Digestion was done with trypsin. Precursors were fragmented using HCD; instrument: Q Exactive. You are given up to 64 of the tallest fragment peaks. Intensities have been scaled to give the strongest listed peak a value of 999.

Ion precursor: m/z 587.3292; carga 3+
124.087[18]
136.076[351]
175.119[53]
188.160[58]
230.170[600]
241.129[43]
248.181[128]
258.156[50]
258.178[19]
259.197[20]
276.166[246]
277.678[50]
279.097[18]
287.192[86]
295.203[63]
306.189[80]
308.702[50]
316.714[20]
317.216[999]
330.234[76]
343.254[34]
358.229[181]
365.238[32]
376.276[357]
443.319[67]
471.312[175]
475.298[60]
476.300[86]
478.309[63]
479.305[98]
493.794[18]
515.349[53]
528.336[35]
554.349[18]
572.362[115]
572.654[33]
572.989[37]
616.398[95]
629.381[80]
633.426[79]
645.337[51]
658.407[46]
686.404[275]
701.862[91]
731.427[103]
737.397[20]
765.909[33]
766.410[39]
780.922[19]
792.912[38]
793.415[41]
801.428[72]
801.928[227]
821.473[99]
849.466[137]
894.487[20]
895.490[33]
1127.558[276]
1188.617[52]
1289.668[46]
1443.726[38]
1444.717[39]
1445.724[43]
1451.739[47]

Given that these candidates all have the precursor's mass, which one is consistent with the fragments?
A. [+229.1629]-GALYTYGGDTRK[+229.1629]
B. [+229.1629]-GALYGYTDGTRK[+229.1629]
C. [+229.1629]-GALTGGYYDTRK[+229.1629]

Best fit: C

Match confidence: 0.99
Marked peaks: immonium Y (136.076) | tag ion (230.170) | internal TR (258.156) | y(2)-NH3++ (258.178) | a(1) (259.197) | internal YD (279.097) | b(1) (287.192) | y(3)-NH3++ (308.702) | y(3)++ (317.216) | a(2) (330.234) | b(2) (358.229) | y(1) (376.276) | a(3) (443.319) | b(3) (471.312) | y(2)-NH3 (515.349) | b(4)-H2O (554.349) | b(4) (572.362) | y(3)-NH3 (616.398) | b(5) (629.381) | y(3) (633.426) | y(9)++ (645.337) | a(6) (658.407) | b(6) (686.404) | y(4)-NH3 (731.427) | y(11)++ (737.397) | a(7) (821.473) | b(7) (849.466) | y(5)-NH3 (894.487) | b(9) (1127.558) | y(8) (1188.617) | y(9) (1289.668)